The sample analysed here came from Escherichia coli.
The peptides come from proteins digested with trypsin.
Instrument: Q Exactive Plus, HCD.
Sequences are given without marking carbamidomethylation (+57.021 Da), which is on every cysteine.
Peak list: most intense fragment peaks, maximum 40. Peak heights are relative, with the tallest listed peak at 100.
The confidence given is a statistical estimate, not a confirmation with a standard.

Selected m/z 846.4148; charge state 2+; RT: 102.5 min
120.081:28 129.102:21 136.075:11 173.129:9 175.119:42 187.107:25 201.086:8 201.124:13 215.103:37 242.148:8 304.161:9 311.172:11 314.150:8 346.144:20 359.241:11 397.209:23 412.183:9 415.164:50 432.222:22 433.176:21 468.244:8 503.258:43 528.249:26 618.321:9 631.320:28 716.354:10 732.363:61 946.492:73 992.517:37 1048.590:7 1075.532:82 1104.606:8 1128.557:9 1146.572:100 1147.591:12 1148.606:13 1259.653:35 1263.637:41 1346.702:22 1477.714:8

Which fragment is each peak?
int(SL-28) at 173.129, y1 at 175.119, a2 at 187.107, int(AE) at 201.086, int(SL) at 201.124, b2 at 215.103, y2 at 304.161, b3 at 346.144, b4-18 at 415.164, y3 at 432.222, b4 at 433.176, y4 at 503.258, b5-18 at 528.249, y5 at 631.320, y6 at 732.363, y8 at 946.492, y9 at 1075.532, y10-18 at 1128.557, y10 at 1146.572, y11 at 1259.653, y12 at 1346.702, y13 at 1477.714

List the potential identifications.
DVMSLAETLTQAQER
Estimated probability: 0.99
Next best: none

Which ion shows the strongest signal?
m/z 1146.572 = y10; the last 10 residues (AETLTQAQER), charge 1+.